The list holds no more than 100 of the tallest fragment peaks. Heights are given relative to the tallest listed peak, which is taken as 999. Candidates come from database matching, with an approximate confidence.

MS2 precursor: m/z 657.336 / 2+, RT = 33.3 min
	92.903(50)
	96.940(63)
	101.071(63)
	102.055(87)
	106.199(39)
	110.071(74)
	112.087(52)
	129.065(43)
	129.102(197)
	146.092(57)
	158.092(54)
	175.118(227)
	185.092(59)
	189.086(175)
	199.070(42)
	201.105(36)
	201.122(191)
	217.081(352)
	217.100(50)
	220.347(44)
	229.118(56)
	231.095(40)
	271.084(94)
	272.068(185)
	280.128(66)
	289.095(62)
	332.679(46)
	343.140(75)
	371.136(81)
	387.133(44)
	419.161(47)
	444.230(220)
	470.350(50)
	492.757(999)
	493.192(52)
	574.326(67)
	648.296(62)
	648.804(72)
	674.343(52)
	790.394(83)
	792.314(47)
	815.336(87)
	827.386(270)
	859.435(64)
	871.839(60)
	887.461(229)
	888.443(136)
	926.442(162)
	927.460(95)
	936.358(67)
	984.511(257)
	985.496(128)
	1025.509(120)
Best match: SELPPSEGSAAIR (0.99)
PTMs: none
Monoisotopic mass: 1312.6623 Da
Explained intensity: 47%
Bond coverage: 6 of 12
Source protein: AAA+ ATPase domain-containing protein (NITMOv2_2237, A0A0K2GCH9)
Location: 400-412
Measured neutral mass: 1312.657 Da
Annotation:
| m/z | ion |
|---|---|
| 102.055 | Imm-E |
| 112.087 | Imm-R-NH3 |
| 158.092 | y1-NH3 |
| 175.118 | y1 |
| 185.092 | int(PS) |
| 189.086 | a2 |
| 199.070 | b2-H2O |
| 217.081 | b2 |
| 444.230 | y9²⁺ |
| 492.757 | y10²⁺ |
| 574.326 | y6 |
| 790.394 | y8 |
| 887.461 | y9 |
| 984.511 | y10 |

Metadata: Organism: Nitrospira moscoviensis. Proteolytic enzyme: trypsin. Acquisition was done on Q Exactive.